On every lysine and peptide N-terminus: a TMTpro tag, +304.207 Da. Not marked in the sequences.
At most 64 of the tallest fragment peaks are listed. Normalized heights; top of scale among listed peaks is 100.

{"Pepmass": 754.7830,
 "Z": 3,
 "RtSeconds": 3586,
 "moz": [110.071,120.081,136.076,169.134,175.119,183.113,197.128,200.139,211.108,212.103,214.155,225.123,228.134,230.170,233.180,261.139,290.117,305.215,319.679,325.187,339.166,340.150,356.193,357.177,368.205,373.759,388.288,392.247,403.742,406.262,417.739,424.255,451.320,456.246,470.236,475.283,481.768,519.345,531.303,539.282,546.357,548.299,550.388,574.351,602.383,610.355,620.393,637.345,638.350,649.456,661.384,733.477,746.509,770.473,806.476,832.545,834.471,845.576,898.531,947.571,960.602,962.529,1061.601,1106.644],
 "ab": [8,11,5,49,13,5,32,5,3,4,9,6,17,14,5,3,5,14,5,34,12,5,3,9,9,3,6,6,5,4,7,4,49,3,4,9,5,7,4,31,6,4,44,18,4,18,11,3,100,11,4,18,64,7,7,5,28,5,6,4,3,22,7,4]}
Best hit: SM[+15.9949]VPVQVQLDVPVVK [0.99]
Modifications: oxidation on M2
Elemental formula: C90[13C]14H178N20[15N]4O28S
Calculated monoisotopic mass: 2261.3314 Da
Intensity explained: 73%
Backbone bonds with an ion: 12 of 14
Neutral mass: 2261.327 Da
Order taken from the database: P4-V5, Q8-L9
Peak assignments:
y1	451.32
y2	550.39
y3	649.46
y4	746.51
y4^2+	373.76
y5	845.58
y6	960.60
b1	392.25
b2	539.28
b3	638.35
b5	834.47
b6	962.53
b7	1061.60
b2-CH4SO	475.28
b3-CH4SO	574.35
b5-CH4SO	770.47
b6-CH4SO	898.53
a3	610.36
a5	806.48
internal VP-CO	169.13
internal VP	197.13
internal VQ-CO	200.14
internal VQ	228.13
internal PVQ	325.19
internal QVQ	356.19
internal QLD	357.18
internal VPVQ	424.26
internal VQLD	456.25
tag ion	305.22

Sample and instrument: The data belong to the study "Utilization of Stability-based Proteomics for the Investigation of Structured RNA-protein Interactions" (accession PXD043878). The material is from Homo sapiens. Sample conditions: strain: LNCaP; material: nuclear lysate. Enzymatic digestion was performed using trypsin. Precursors were fragmented using HCD; instrument: Orbitrap Exploris 480.